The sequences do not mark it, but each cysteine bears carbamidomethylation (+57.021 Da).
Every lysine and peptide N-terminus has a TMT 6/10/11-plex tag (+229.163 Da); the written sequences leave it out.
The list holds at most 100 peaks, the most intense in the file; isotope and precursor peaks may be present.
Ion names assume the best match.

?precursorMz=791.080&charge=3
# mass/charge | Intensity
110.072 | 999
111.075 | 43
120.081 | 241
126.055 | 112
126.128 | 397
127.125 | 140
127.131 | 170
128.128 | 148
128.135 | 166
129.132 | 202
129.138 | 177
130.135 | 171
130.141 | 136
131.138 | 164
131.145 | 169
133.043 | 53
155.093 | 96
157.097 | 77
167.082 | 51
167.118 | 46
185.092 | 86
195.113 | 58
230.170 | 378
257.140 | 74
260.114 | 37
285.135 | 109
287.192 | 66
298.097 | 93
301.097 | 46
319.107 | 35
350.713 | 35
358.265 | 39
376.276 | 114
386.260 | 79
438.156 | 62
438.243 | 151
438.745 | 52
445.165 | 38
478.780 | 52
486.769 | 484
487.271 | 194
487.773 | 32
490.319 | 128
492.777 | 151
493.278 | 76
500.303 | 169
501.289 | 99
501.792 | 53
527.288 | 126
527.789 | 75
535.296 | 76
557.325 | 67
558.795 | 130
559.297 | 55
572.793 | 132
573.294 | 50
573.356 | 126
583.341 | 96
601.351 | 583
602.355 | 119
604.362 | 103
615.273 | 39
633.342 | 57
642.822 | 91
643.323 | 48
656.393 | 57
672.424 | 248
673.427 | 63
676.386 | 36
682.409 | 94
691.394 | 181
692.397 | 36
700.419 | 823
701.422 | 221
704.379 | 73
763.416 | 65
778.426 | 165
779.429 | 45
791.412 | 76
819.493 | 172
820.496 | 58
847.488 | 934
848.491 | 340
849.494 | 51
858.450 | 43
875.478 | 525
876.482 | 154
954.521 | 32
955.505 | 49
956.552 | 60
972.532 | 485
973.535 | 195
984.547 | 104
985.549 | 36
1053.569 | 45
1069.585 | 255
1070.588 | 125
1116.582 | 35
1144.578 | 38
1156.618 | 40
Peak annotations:
mz,ion
376.276,y1
490.319,y2
604.362,y3
691.394,y4
778.426,y5
875.478,y6
438.243,y6++
972.532,y7
486.769,y7++
1069.585,y8
535.296,y8++
1156.618,y9
287.192,b1
386.260,b2
500.303,b3
601.351,b4
700.419,b5
847.488,b6
984.547,b7
492.777,b7++
1144.578,b8
572.793,b8++
858.450,y6-NH3
954.521,y7-H2O
955.505,y7-NH3
583.341,b4-H2O
682.409,b5-H2O
642.822,b10-H2O++
358.265,a2
573.356,a4
672.424,a5
819.493,a6
956.552,a7
1116.582,a8
157.097,SP-CO internal
167.082,SP-H2O internal
167.118,PP-CO internal
185.092,SP internal
195.113,PP internal
257.140,FH-CO internal
285.135,FH internal
298.097,HC internal
301.097,CAS-H2O internal
319.107,CAS internal
445.165,FHC internal
110.072,Imm-H
120.081,Imm-F
133.043,Imm-C(cam)
230.170,whole tag
126.128,tag reporter
127.125,tag reporter
127.131,tag reporter
128.128,tag reporter
128.135,tag reporter
129.132,tag reporter
129.138,tag reporter
130.135,tag reporter
130.141,tag reporter
131.138,tag reporter
131.145,tag reporter
111.075,Imm-H iso1
438.745,y6++ iso1
487.271,y7++ iso1
487.773,y7++ iso2
493.278,b7++ iso1
573.294,b8++ iso1
602.355,b4 iso1
643.323,b10-H2O++ iso1
673.427,a5 iso1
692.397,y4 iso1
701.422,b5 iso1
779.429,y5 iso1
820.496,a6 iso1
848.491,b6 iso1
849.494,b6 iso2
876.482,y6 iso1
973.535,y7 iso1
985.549,b7 iso1
1070.588,y8 iso1
Best match: GVNTVFHCASPPPSSNNK
Estimated confidence: very strong
Mods: only the fixed ones
Theoretical neutral mass: 2370.2156 Da
Intensity explained: 90%
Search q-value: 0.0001
Protein match: Sterol-4-alpha-carboxylate 3-dehydrogenase, decarboxylating (NSDHL, Q15738)
Protein positions: 97-114

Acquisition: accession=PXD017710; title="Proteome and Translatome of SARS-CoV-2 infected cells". Sample: Homo sapiens. Experimental condition: run type: fraction series; material: cells; fraction: 8. Digestion was done with trypsin. Instrument and fragmentation method: Q Exactive HF, HCD.